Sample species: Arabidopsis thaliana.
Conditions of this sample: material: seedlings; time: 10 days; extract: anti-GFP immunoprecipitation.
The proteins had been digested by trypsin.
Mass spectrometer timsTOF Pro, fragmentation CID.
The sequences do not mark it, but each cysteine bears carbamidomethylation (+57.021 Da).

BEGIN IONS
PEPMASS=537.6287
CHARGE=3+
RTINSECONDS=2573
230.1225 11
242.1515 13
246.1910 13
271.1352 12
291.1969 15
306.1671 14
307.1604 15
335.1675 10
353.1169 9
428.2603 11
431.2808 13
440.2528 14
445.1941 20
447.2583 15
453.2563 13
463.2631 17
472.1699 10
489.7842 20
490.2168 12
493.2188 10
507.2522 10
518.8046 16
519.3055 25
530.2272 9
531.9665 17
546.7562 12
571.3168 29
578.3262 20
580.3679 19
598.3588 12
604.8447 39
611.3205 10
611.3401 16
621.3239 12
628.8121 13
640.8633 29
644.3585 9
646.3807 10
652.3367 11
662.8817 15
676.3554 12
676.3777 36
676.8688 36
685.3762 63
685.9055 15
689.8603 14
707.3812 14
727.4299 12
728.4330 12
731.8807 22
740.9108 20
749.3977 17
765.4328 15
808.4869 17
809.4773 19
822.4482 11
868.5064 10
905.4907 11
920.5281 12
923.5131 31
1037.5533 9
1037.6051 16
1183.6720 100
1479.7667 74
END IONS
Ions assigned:
y5	580.3679
y11 2+	685.3762
y12 2+ +Q	749.3977
b2 +LQ	242.1515
y8-H2O	905.4907
y11-H2O 2+	676.3554
y12-H2O	1479.7667
b9-H2O 2+	571.3168
Likeliest peptide: LQWFLDEVKAHPK (0.90)
Elemental formula: C77H115N19O19; Precursor error: +1.6 ppm; Bond coverage: 3 of 12; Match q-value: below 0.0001; Order not fixed by the main ion series: W3-V8, K9-K13